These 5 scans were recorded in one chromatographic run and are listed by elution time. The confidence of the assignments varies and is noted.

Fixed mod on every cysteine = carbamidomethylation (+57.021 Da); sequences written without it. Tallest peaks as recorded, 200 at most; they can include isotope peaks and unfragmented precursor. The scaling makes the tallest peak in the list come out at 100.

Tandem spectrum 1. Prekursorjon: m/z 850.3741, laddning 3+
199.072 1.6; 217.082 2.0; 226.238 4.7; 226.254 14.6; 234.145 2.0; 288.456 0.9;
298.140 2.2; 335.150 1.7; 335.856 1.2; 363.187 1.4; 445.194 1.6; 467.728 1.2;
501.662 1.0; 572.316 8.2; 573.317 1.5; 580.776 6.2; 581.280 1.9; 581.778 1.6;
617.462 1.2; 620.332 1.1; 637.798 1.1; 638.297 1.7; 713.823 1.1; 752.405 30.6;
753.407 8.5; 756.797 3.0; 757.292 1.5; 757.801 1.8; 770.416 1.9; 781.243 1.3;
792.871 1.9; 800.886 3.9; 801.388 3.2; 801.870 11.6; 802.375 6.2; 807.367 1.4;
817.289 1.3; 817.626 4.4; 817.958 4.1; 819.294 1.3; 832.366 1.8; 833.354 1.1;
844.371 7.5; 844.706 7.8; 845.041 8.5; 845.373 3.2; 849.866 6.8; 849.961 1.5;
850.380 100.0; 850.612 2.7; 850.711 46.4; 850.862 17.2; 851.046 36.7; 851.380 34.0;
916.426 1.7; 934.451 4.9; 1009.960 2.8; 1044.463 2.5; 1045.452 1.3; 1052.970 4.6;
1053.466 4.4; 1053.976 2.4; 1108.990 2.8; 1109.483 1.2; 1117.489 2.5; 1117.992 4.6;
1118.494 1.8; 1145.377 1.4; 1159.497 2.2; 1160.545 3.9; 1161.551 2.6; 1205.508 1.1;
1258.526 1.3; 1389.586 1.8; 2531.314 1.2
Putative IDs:
1. ESVESADNKDAENPEGEQEKESK [0.90]
Formula: C101H161N29O48
Peak identities:
b2-H2O	199.072
b2	217.082
y2	234.145
b3-H2O	298.140
y3	363.187
b4	445.194
y8 2+	467.728
y10 2+	580.776
y10 2+ isotope	581.280
y10 2+ 2nd isotope	581.778
y5	620.332
y11 2+	637.798
y22 3+	807.367
parent-H2O 3+	844.371
parent-H2O 3+ isotope	844.706
parent-H2O 3+ 2nd isotope	845.041
parent-H2O 3+ 3rd isotope	845.373
parent 3+	850.380
parent 3+ isotope	850.711
parent 3+ 2nd isotope	851.046
parent 3+ 3rd isotope	851.380
y16 2+	916.426
y8	934.451
y19-NH3 2+	1044.463
y19 2+	1052.970
y19 2+ isotope	1053.466
y19 2+ 2nd isotope	1053.976
y20 2+	1117.489
y20 2+ isotope	1117.992
y20 2+ 2nd isotope	1118.494
y10	1160.545
y10 isotope	1161.551
b13	1389.586

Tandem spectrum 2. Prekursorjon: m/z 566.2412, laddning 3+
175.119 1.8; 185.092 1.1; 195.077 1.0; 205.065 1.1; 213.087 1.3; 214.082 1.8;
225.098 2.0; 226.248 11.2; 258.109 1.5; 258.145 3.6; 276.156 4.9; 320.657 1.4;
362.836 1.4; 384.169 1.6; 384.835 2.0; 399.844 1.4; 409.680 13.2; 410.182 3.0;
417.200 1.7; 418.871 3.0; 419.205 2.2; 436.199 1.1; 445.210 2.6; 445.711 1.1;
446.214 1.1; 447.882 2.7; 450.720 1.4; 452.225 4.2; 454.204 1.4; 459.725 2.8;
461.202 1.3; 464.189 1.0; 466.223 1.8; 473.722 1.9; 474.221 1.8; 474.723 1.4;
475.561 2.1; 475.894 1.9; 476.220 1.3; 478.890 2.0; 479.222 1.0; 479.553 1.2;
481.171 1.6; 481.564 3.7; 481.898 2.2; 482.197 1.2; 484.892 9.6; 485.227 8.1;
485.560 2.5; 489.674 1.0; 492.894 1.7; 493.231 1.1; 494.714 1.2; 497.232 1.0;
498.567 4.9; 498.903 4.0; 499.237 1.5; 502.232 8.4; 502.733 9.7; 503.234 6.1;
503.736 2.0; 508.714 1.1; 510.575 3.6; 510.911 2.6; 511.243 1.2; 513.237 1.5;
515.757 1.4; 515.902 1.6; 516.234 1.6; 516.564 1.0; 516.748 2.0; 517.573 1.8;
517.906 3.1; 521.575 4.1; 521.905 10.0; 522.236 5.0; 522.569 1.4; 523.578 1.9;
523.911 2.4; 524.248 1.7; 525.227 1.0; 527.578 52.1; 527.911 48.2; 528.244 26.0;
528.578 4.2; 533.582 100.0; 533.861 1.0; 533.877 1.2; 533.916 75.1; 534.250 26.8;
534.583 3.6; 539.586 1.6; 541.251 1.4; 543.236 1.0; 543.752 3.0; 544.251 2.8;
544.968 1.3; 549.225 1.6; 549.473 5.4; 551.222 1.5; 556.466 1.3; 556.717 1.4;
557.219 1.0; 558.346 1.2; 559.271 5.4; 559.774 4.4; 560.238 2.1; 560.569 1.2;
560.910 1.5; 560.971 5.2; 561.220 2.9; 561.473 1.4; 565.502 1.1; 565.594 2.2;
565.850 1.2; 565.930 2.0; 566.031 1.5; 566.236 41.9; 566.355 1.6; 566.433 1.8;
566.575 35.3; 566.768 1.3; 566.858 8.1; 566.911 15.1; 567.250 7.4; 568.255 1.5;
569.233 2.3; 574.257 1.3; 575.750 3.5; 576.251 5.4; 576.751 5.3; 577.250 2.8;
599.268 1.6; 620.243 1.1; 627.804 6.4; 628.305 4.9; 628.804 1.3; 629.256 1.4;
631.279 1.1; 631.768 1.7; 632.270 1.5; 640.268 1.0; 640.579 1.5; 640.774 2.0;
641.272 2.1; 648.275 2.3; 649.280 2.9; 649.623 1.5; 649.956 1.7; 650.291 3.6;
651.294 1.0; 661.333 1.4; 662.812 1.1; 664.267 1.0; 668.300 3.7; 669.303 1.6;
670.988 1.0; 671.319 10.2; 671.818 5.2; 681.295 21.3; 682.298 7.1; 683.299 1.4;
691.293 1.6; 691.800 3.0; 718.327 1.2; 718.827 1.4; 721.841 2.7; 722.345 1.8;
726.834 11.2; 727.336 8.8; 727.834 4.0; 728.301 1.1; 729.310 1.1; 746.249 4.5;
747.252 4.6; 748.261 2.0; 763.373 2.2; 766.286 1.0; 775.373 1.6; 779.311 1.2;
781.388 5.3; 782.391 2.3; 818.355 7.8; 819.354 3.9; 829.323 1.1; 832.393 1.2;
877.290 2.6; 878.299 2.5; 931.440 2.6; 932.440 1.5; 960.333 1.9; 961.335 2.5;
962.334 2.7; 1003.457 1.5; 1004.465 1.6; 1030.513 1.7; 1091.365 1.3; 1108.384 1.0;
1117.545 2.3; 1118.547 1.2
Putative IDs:
1. S[Phospho]STSHSVIHNDNYR [0.65]
2. SS[Phospho]TSHSVIHNDNYR [0.30]
The site of the modification is ambiguous.
Peak identities for the first candidate:
y1	175.119
int(SH)	225.098
b3-H3PO4	258.109
y6 2+	409.680
y6 2+ isotope	410.182
y11 3+	447.882
y3	452.225
b9-H3PO4 2+	459.725
y7 2+	466.223
y12 3+	481.564
y12 3+ isotope	481.898
b5-H3PO4	482.197
b9 2+	508.714
y13 3+	510.575
y13 3+ isotope	510.911
y13 3+ 2nd isotope	511.243
y8 2+	515.757
b10-H3PO4 2+	516.748
parent-H3PO4 3+	533.582
parent-H3PO4 3+ isotope	533.916
parent-H3PO4 3+ 2nd isotope	534.250
parent-H3PO4 3+ 3rd isotope	534.583
y9 2+	559.271
y9 2+ isotope	559.774
parent-H2O 3+	560.238
parent-H2O 3+ isotope	560.569
b6-H3PO4	569.233
b11-H3PO4 2+	574.257
y10 2+	627.804
y10 2+ isotope	628.305
y10 2+ 2nd isotope	628.804
b12-H3PO4 2+	631.279
y5-NH3	664.267
b7-H3PO4	668.300
b7-H3PO4 isotope	669.303
y11 2+	671.319
y11 2+ isotope	671.818
y5	681.295
y5 isotope	682.298
y5 2nd isotope	683.299
y12 2+	721.841
y12 2+ isotope	722.345
b8-H3PO4	781.388
b8-H3PO4 isotope	782.391
y6	818.355
y6 isotope	819.354
y7	931.440
y7 isotope	932.440
y8	1030.513
y9	1117.545
y9 isotope	1118.547

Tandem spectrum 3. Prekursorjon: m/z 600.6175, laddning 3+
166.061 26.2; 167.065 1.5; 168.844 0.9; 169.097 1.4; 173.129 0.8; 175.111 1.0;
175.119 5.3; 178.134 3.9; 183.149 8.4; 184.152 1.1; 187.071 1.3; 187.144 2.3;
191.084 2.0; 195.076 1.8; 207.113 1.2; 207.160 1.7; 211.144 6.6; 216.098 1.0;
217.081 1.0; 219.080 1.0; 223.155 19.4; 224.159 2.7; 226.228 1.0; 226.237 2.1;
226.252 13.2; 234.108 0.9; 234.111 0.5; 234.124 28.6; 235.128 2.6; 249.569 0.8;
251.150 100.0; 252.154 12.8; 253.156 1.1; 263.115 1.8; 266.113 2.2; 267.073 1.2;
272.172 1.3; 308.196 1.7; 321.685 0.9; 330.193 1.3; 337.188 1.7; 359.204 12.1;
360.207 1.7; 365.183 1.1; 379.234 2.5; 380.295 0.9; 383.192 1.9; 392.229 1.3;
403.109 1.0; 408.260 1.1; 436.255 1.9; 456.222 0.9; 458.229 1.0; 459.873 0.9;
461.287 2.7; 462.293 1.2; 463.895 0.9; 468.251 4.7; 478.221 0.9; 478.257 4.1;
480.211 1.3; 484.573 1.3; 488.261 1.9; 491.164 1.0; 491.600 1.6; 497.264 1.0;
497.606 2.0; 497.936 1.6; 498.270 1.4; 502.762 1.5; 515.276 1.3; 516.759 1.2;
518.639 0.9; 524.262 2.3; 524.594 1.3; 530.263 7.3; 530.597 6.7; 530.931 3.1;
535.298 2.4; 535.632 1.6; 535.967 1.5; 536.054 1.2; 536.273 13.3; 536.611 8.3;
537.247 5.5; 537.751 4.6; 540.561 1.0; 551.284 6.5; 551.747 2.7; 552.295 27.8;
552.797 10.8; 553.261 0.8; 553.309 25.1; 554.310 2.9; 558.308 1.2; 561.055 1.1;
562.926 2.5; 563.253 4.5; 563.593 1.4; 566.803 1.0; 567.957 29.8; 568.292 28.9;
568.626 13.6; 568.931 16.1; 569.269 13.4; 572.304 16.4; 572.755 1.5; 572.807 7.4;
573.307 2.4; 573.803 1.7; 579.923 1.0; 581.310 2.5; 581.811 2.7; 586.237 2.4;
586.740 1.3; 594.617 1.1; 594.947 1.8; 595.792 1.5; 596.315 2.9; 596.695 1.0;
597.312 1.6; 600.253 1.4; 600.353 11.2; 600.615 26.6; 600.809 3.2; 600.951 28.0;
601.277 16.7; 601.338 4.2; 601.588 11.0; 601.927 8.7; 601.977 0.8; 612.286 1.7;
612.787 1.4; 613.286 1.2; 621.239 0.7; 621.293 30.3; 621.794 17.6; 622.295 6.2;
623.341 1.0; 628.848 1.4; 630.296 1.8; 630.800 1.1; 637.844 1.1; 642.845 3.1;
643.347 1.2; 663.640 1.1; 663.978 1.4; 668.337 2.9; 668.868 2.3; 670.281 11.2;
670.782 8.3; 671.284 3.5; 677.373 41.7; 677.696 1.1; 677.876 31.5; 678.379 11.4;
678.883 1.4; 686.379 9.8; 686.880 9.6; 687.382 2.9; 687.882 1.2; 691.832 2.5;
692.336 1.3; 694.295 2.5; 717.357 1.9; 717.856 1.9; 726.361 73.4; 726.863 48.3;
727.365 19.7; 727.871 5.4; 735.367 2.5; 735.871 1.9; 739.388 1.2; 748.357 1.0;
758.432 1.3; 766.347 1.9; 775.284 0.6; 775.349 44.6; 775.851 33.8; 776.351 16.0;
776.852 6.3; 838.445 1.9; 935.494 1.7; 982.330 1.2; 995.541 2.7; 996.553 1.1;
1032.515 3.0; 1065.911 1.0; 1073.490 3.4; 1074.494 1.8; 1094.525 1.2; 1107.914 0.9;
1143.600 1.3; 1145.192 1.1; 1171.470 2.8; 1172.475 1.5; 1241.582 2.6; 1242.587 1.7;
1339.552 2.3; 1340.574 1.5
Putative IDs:
1. LHPLPAPGS[Phospho]RPAS[Phospho]PSR [0.98]
Formula: C72H120N24O26P2
Peak identities:
int(PA)	169.097
y1	175.119
int(PL-CO)	183.149
int(PL-CO) isotope	184.152
int(PL)	211.144
a2	223.155
a2 isotope	224.159
b2	251.150
b2 isotope	252.154
b2 2nd isotope	253.156
int(PLP)	308.196
b3-H2O	330.193
y3	359.204
y3 isotope	360.207
int(PLPA)	379.234
b8 2+	392.229
b4	461.287
b4 isotope	462.293
y10-H3PO4 2+	537.247
y10-H3PO4 2+ isotope	537.751
y15 3+	562.926
parent-H3PO4 3+	567.957
parent-H3PO4 3+ isotope	568.292
parent-H3PO4 3+ 2nd isotope	568.626
y10 2+	586.237
y10 2+ isotope	586.740
parent-H2O 3+	594.617
parent-NH3 3+	594.947
y6-H3PO4	596.315
parent 3+	600.615
parent 3+ isotope	600.951
y12-H3PO4 2+	621.293
y12-H3PO4 2+ isotope	621.794
y12-H3PO4 2+ 2nd isotope	622.295
y12 2+	670.281
y12 2+ isotope	670.782
y12 2+ 2nd isotope	671.284
y6	694.295
y14-H3PO4 2+	726.361
y14-H3PO4 2+ isotope	726.863
y14-H3PO4 2+ 2nd isotope	727.365
y14-H3PO4 2+ 3rd isotope	727.871
y14-H2O 2+	766.347
y14 2+	775.349
y14 2+ isotope	775.851
y14 2+ 2nd isotope	776.351
y14 2+ 3rd isotope	776.852
y10-H3PO4	1073.490
y10-H3PO4 isotope	1074.494
y10	1171.470
y10 isotope	1172.475
y12-H3PO4	1241.582
y12-H3PO4 isotope	1242.587
y12	1339.552

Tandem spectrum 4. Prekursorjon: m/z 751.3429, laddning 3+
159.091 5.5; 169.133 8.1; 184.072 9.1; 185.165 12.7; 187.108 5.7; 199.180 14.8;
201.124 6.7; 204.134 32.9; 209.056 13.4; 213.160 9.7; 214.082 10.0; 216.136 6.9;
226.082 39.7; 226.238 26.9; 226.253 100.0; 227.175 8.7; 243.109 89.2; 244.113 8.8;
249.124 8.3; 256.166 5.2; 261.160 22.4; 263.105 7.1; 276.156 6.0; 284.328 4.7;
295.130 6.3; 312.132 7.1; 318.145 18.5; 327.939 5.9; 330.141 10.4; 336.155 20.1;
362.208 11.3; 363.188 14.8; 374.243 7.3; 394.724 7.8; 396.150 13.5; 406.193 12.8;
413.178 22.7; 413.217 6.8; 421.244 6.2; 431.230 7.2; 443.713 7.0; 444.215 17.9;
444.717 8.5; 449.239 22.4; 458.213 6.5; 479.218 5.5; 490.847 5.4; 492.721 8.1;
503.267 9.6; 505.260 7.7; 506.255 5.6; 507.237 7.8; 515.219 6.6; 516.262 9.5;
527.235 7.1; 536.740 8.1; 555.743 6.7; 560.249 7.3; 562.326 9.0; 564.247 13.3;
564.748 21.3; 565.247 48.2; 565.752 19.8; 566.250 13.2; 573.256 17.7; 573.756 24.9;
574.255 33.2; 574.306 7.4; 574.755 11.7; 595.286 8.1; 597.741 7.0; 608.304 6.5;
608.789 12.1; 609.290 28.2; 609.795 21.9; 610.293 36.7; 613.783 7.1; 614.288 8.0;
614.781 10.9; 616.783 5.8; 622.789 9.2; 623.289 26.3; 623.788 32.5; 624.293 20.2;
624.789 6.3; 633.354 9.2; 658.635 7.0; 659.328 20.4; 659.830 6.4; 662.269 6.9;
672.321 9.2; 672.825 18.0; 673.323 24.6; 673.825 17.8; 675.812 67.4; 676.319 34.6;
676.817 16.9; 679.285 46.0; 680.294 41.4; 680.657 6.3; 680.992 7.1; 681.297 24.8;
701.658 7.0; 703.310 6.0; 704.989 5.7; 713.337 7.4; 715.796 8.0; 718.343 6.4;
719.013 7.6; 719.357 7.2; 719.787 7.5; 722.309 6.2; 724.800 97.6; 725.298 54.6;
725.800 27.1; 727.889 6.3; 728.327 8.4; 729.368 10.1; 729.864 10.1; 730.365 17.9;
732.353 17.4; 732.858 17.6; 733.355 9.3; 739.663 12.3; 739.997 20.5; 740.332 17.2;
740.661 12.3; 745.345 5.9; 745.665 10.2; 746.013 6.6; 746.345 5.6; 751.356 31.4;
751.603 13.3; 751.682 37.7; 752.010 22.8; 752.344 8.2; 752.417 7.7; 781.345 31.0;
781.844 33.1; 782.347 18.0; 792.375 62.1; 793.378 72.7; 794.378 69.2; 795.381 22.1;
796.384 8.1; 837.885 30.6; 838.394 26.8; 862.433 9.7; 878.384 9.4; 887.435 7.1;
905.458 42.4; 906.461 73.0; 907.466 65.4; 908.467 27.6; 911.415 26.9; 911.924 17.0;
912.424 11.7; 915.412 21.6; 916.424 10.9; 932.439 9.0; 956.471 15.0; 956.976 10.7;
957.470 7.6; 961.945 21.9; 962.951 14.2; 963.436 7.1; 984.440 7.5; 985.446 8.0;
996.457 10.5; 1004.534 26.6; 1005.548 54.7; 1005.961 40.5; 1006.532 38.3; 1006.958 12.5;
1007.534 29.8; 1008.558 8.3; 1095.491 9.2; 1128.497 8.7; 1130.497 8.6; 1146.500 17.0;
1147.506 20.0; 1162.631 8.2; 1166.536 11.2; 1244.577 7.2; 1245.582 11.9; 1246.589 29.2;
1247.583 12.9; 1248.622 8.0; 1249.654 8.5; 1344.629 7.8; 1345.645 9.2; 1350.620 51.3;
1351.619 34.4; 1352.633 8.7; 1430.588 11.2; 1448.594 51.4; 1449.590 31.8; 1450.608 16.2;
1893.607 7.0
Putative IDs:
1. NQSTFLLPSAYDS[Phospho]DKVSDGK [0.95]
Formula: C94H147N24O38P
Peak identities:
y2-NH3	187.108
y2	204.134
b2-NH3	226.082
b2	243.109
b2 isotope	244.113
b3-H2O	312.132
int(STF-H2O)	318.145
b3	330.141
int(STF)	336.155
int(TFL)	362.208
int(FLL)	374.243
y4	406.193
b4-H2O	413.178
int(STFL)	449.239
y5	505.260
b5-H2O	560.249
y6	633.354
y13-H3PO4 2+	675.812
y13-H3PO4 2+ isotope	676.319
y13-H3PO4 2+ 2nd isotope	676.817
y13-H2O 2+	715.796
y13 2+	724.800
y13 2+ isotope	725.298
y13 2+ 2nd isotope	725.800
y14-H3PO4 2+	732.353
y14-H3PO4 2+ isotope	732.858
y14-H3PO4 2+ 2nd isotope	733.355
parent-H2O 3+	745.345
parent-NH3 3+	745.665
y14 2+	781.345
y14 2+ isotope	781.844
y14 2+ 2nd isotope	782.347
y15 2+	837.885
y15 2+ isotope	838.394
y16-H3PO4 2+	862.433
y16 2+	911.415
y16 2+ isotope	911.924
y16 2+ 2nd isotope	912.424
b16-NH3 2+	915.412
y9-H3PO4	932.439
y18-H3PO4 2+	956.471
y18-H3PO4 2+ isotope	956.976
y18-H3PO4 2+ 2nd isotope	957.470
y17 2+	961.945
y18-H2O 2+	996.457
y10-H3PO4	1095.491
y11-H3PO4	1166.536
y13-H3PO4	1350.620
y13-H3PO4 isotope	1351.619
y13-H3PO4 2nd isotope	1352.633
y13-H2O	1430.588
y13	1448.594
y13 isotope	1449.590

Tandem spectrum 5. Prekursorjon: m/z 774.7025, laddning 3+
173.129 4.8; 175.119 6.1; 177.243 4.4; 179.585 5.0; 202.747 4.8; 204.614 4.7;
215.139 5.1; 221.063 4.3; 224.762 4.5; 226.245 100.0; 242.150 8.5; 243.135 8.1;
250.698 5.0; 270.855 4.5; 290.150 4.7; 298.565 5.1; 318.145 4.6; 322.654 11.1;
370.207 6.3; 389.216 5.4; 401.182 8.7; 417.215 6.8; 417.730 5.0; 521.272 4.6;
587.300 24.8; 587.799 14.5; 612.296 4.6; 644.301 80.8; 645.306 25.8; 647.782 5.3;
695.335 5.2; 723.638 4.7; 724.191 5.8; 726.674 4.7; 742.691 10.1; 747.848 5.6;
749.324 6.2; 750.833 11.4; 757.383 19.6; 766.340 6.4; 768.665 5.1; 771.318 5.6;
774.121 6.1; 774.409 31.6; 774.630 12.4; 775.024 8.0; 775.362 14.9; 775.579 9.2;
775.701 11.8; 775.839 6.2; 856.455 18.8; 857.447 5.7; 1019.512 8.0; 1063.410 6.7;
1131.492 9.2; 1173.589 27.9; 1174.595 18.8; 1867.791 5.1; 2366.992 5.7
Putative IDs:
1. LQQT[Phospho]PTPMATPGYVIPEENR [0.50]
2. LQQTPT[Phospho]PMATPGYVIPEENR [0.35]
The site of the modification is ambiguous.
Peak identities for the first candidate:
y1	175.119
b2	242.150
int(PGY)	318.145
y5 2+	322.654
b3	370.207
y3-NH3	401.182
int(PGYV)	417.215
y10 2+	587.300
y10 2+ isotope	587.799
y5	644.301
y5 isotope	645.306
b6	749.324
y6	757.383
y7	856.455
y8	1019.512
b10-H2O	1131.492
y10	1173.589
y10 isotope	1174.595

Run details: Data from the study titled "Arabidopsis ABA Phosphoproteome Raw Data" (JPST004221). The sample derives from Arabidopsis thaliana. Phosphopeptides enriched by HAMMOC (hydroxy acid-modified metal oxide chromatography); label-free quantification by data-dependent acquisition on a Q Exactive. Sample conditions: strain: Col-0; genotype: wild type; material: root; treatment: abscisic acid (ABA); dose: 50 µM; time: 0 min; extract: phosphopeptide enrichment (HAMMOC). Proteolysis was carried out with trypsin. Instrument: Q Exactive; fragmentation: HCD.